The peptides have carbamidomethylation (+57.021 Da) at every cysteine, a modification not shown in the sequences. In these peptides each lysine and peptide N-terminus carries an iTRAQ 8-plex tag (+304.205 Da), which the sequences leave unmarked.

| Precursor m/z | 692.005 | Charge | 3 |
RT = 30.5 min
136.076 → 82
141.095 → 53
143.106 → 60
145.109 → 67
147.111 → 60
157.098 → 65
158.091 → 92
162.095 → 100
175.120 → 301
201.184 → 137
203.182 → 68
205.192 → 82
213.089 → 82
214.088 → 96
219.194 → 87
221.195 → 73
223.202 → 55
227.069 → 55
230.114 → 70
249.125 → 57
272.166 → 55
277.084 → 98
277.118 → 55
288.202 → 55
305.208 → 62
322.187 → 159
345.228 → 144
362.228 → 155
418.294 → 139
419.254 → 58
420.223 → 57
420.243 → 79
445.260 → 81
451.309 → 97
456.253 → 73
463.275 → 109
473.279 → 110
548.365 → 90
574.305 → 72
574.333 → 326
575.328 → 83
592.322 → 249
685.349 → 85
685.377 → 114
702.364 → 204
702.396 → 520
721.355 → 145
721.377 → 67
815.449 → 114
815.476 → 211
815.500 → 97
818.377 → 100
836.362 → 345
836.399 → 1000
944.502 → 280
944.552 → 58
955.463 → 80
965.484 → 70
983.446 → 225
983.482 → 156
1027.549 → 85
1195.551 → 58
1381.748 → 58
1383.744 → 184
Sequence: GTEEDFM(ox)ELQTQGIR
Probability correct: 0.99
Molecular formula: C80[13C]7H140N23[15N]O32S
Cleavages seen: 14 of 14
From protein: N-acetylated alpha-linked acidic dipeptidase like 1 (NAALADL1, A0ABI8AR90)
Protein's organism: Felis catus
Assigned peaks:
y1-NH3	158.091
y1	175.120
internal QT	230.114
internal M(ox)E	277.084
y2	288.202
y3	345.228
b1	362.228
y4-NH3	456.253
b2	463.275
y4	473.279
b3-H2O	574.305
y5	574.333
b3	592.322
y6-NH3	685.349
y6	702.396
b4	721.377
y7	815.476
b5-H2O	818.377
b5	836.399
y8	944.502
a6	955.463
b6	983.446
y9-CH4SO	1027.549

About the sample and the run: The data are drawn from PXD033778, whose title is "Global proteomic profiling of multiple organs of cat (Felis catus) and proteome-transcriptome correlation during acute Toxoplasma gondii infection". The sample was obtained from Felis catus. Protease for the digest: trypsin. Instrument: TripleTOF 5600.